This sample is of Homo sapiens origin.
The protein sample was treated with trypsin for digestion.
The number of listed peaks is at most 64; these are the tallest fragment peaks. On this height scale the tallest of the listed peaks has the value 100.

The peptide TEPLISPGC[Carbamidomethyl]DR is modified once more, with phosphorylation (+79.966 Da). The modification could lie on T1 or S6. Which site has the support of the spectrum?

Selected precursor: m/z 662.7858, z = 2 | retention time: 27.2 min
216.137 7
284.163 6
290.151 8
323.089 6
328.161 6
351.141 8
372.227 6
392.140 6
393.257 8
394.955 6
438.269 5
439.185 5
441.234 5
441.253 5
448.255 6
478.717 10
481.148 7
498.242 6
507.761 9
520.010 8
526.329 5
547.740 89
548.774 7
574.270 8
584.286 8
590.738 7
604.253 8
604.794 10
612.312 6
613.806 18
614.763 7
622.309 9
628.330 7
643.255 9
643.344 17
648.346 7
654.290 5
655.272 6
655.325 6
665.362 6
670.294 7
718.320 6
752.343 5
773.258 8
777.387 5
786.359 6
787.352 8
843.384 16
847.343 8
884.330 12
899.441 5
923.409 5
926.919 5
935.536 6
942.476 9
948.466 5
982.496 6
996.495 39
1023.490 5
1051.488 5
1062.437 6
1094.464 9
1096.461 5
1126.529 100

y9²⁺ at 547.740, y7 at 884.330 and y9 at 1094.464 will fit S6 but will not fit T1. The site is S6, and the peptide is written TEPLIS[Phospho]PGC[Carbamidomethyl]DR.

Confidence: firm
Annotated peaks:
mz,ion
290.15,y2
441.23,b4
547.74,y9²⁺
604.25,y5
613.81,prec-H3PO4²⁺
786.36,y7-H3PO4
884.33,y7
899.44,y8-H3PO4
996.50,y9-H3PO4
1094.46,y9